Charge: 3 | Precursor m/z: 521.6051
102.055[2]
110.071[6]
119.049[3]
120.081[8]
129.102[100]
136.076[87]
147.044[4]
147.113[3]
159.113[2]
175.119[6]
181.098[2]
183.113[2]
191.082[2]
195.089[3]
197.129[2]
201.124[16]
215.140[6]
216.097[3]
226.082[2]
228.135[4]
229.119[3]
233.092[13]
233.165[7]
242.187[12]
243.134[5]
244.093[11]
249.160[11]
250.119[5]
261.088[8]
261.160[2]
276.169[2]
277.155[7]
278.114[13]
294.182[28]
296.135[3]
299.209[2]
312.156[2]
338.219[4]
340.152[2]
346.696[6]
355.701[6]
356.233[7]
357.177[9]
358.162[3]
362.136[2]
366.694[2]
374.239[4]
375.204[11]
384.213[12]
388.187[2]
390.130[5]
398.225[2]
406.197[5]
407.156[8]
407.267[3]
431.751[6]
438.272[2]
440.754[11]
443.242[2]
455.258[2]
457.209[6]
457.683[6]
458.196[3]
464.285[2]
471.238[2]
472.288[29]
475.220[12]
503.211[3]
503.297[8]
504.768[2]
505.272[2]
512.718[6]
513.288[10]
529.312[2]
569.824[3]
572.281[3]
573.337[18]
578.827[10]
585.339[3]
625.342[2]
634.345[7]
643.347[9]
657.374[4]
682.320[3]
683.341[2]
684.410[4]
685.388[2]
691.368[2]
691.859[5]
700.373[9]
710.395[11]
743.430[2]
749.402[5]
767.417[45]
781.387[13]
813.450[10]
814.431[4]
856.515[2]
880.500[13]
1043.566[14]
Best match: YNEIYIGHTPVTR (prob. 99%)
Monoisotopic mass: 1561.7889 Da
Mass error: +2.9 ppm
Intensity explained: 58%
From protein: Metallophosphoesterase (Celly_1132, F0RFL2)
Organism: Cellulophaga lytica
Observed mass: 1561.793 Da
Order taken from the database: P10-V11
Interpreted peaks: 102.06: imm(E), 110.07: imm(H), 136.08: imm(Y), 175.12: y1, 183.11: internal-VT-H2O, 195.09: internal-GH, 197.13: internal-PV, 201.12: internal-VT, 215.14: internal-EI-CO, 216.10: internal-NE-CO, 226.08: internal-NE-H2O, 228.14: y4-NH3++, 243.13: internal-EI, 244.09: internal-NE, 249.16: internal-IY-CO, 250.12: a2, 261.09: b2-NH3, 276.17: y2, 277.16: internal-IY, 278.11: b2, 296.14: internal-GHT, 346.70: y6-H2O++, 355.70: y6++, 357.18: internal-NEI, 375.20: y7-H2O++, 384.21: y7++, 388.19: internal-EIY-H2O, 390.13: b3-NH3, 406.20: internal-EIY, 407.16: b3, 431.75: y8-H2O++, 440.75: y8++, 455.26: y4-NH3, 471.24: internal-YIGH, 472.29: y4, 503.21: b4-NH3, 569.82: y10-H2O++, 573.34: y5, 578.83: y10++, 634.35: y11-H2O++, 643.35: y11++, 691.37: y12-H2O++, 691.86: y12-NH3++, 700.37: y12++, 710.40: y6, 749.40: y7-H2O, 767.42: y7, 880.50: y8, 1043.57: y9

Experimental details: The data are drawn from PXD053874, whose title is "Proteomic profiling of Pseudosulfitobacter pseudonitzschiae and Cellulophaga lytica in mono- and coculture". Species in the dataset: Cellulophaga lytica and Pseudosulfitobacter pseudonitzschiae. Sample details: material: cells from agar colonies; medium: RMAR agar (1.2% agar). Proteins were digested with trypsin. Fragmentation: HCD; instrument: Orbitrap Exploris 480.